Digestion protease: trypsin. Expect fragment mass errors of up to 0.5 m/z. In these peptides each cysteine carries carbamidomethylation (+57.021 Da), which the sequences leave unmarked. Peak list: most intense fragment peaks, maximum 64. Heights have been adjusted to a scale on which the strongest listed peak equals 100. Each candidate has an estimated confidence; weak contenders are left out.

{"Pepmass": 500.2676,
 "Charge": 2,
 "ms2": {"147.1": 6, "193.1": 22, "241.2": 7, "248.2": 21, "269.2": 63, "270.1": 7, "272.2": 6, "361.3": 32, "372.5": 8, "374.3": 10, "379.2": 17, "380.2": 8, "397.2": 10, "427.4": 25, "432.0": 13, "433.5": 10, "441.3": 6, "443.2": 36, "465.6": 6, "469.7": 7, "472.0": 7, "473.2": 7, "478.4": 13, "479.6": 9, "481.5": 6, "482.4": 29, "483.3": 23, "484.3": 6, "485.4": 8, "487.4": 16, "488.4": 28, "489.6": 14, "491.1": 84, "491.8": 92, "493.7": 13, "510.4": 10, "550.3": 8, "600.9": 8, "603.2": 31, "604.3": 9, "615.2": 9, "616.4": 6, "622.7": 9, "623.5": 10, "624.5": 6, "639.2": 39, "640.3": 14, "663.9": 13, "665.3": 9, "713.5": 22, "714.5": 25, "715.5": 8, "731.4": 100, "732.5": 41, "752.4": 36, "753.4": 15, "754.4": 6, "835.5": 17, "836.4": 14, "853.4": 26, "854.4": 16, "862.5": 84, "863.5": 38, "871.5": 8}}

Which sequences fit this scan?
  HMQIELTK: 0.99

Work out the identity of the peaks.
147.1 y1, 248.2 y2, 361.3 y3, 603.2 y5, 731.4 y6, 862.5 y7, 432.0 y7^2, 269.2 b2, 397.2 b3, 510.4 b4, 639.2 b5, 752.4 b6, 853.4 b7, 427.4 b7^2, 379.2 b3-H2O, 241.2 a2, 491.1 parent-H2O^2, 604.3 y5 13C, 640.3 b5 13C, 732.5 y6 13C, 753.4 b6 13C, 854.4 b7 13C, 863.5 y7 13C

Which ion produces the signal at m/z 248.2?
The ion y2 accounts for m/z 248.2: the last 2 residues (TK), charge 1+.

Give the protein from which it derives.
Ribosome-recycling factor, mitochondrial (CGI_10005006, K1RDF3), residues 152 to 159; it is shared, with other genes numbering 2.

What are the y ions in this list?
y1, y2, y3, y5, y6 and y7.